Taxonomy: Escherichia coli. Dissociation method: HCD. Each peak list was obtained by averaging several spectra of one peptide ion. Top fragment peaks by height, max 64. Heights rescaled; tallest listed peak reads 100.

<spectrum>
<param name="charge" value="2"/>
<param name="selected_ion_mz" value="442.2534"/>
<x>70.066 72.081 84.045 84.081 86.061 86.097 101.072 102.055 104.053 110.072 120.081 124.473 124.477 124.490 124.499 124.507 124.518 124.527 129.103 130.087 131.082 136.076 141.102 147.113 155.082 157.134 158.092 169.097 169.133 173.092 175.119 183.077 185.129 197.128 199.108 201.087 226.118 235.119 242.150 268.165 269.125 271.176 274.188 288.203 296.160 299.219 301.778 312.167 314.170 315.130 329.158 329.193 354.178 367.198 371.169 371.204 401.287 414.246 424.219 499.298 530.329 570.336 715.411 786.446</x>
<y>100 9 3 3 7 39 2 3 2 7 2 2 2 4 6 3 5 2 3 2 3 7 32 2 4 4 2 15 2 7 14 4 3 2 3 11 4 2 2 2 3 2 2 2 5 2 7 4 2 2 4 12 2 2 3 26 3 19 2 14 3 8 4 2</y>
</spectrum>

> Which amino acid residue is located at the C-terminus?
R = arginine.

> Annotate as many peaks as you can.
175.12 [y1], 288.20 [y2], 401.29 [y3], 530.33 [y4], 715.41 [y6], 786.45 [y7], 169.10 [b2], 226.12 [b3], 354.18 [b4], 158.09 [y1-NH3], 271.18 [y2-NH3], 141.10 [a2], 315.13 [GQE internal], 70.07 [Imm-P], 84.05 [Imm-E-H2O], 86.10 [Imm-L/I], 101.07 [Imm-Q], 102.06 [Imm-E]

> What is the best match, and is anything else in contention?
PAGQEIIR
Confidence: 98%
Likely interfering peptide: EALAGLPGR, charge 2, m/z 442.25; its peaks: 201.09 [b2], 314.17 [b3], 329.19 [y3], 499.30 [y5], 570.34 [y6]